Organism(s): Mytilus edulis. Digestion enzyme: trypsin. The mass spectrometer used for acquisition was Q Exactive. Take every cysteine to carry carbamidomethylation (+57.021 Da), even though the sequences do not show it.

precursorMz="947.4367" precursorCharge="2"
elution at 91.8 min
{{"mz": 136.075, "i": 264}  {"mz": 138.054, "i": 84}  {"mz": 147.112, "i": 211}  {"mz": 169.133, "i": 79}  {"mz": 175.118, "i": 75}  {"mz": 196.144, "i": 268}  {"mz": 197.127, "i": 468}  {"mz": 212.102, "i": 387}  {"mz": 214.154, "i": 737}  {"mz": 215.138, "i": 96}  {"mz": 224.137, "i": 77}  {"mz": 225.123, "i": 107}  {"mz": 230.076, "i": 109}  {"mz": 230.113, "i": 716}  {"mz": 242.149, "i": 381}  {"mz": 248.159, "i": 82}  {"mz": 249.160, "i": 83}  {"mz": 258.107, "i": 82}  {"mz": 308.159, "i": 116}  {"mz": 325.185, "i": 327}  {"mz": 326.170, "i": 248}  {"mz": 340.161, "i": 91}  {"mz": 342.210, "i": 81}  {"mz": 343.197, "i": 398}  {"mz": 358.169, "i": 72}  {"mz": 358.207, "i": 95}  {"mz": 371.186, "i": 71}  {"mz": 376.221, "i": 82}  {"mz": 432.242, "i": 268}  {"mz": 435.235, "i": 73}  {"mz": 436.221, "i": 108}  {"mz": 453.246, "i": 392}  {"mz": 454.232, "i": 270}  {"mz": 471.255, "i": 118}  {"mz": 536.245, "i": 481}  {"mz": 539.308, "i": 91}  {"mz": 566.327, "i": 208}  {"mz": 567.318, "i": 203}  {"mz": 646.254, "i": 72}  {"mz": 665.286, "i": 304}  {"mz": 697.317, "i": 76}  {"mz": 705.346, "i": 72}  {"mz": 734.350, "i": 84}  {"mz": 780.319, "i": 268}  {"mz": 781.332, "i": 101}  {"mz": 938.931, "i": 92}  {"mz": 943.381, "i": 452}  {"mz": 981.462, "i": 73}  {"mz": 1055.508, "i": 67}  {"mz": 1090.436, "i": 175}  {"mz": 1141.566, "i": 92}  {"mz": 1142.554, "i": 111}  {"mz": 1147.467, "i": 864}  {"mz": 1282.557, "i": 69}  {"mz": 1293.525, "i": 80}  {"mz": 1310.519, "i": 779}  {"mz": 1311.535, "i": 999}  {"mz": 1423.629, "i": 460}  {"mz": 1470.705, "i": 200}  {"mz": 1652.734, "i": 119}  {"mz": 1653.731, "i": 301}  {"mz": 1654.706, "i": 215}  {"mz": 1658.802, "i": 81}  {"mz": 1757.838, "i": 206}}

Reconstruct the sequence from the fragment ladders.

The precursor ion (m/z 947.4367, charge 2+) has a neutral mass of 1892.859 Da.

y series, read from the C-terminus, beginning at water plus a proton (19.018):
y1 147.112: +128.094 = K
y2 248.159: +101.047 = T
y3 376.221: +128.062 = Q
y4 536.245: +160.024 = C(+57.02)
y5 665.286: +129.041 = E
y6 780.319: +115.033 = D
y7 943.381: +163.062 = Y
y8 1090.436: +147.055 = F
y9 1147.467: +57.031 = G
y10 1310.519: +163.052 = Y
Last y ion to MH+: 583.35 = an open gap

The b series is read from the N-terminus and starts from a proton (1.007):
b2 242.149: +241.142 = a gap, perhaps L/I + Q
b3 343.197: +101.048 = T
b4 471.255: +128.058 = Q

Given the precursor mass, the b ion at 471.255 and the y ion at 1310.519 break bonds that are 113.10 apart: L/I

These singly charged ions give only part of the sequence: [241.142 Da]TQLYGFYDECQTK. L is written for L/I.

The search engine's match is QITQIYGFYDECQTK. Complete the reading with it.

QI accounts for the 241.142 gap (calc. 241.143).
Peptide mass: 1892.861 Da (calculated).

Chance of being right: 99%
Ion assignments:
136.075 → imm(Y)
147.112 → y1+
197.127 → int(IT-H2O)
212.102 → int(TQ-H2O)
214.154 → a2+
215.138 → int(IT)
224.137 → b2-H2O+
225.123 → b2-NH3+
230.113 → int(TQ)
242.149 → b2+
248.159 → y2+
325.185 → b3-H2O+
326.170 → b3-NH3+
343.197 → b3+
358.207 → y3-H2O+
376.221 → y3+
453.246 → b4-H2O+
454.232 → b4-NH3+
471.255 → b4+
536.245 → y4+
566.327 → b5-H2O+
567.318 → b5-NH3+
665.286 → y5+
780.319 → y6+
938.931 → precursor-NH3++
943.381 → y7+
1090.436 → y8+
1147.467 → y9+
1293.525 → y10-NH3+
1310.519 → y10+
1423.629 → y11+
1652.734 → y13+